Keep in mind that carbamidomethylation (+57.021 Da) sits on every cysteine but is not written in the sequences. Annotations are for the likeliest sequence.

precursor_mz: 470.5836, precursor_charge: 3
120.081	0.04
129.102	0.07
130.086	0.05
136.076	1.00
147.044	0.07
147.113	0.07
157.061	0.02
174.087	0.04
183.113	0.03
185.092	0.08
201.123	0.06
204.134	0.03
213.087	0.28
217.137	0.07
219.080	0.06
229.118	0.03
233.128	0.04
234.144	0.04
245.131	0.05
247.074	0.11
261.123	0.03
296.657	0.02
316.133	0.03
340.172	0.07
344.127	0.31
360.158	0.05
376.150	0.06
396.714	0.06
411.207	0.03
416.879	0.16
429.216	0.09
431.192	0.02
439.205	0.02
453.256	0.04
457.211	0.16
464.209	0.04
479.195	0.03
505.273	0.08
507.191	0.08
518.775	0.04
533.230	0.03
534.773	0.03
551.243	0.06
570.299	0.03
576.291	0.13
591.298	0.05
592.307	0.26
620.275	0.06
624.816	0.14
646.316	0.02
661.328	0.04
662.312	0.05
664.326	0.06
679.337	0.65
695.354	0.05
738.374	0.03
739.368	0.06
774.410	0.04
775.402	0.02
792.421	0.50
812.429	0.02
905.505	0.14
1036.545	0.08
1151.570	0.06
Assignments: {"147.113": "y1", "204.134": "y2", "576.291": "y6", "812.429": "y8", "534.773": "y11++", "229.118": "b2", "129.102": "y1-H2O", "130.086": "y1-NH3", "201.123": "a2"}
Top candidate: LDLANAHVDSVAGK [90%]
Intensity explained: 8% | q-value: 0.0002 | Source protein: Protein 4.1 homolog isoform X1 (LOC113494423, A0A7E5VJS5) | Precursor neutral mass: 1408.729 Da | Residues whose order the peaks leave open: L1-D2, A4-A6, H7-V8, D9-A12

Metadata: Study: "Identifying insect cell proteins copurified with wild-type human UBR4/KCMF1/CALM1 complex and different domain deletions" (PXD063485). Source species: Trichoplusia ni. The sample: strain: High Five cells; material: purified recombinant human UBR4/KCMF1/CALM1 complex with copurified insect proteins; extract: HisTrap affinity and size-exclusion purification. Digestion: trypsin. Run on Orbitrap Exploris 480, fragmented with HCD.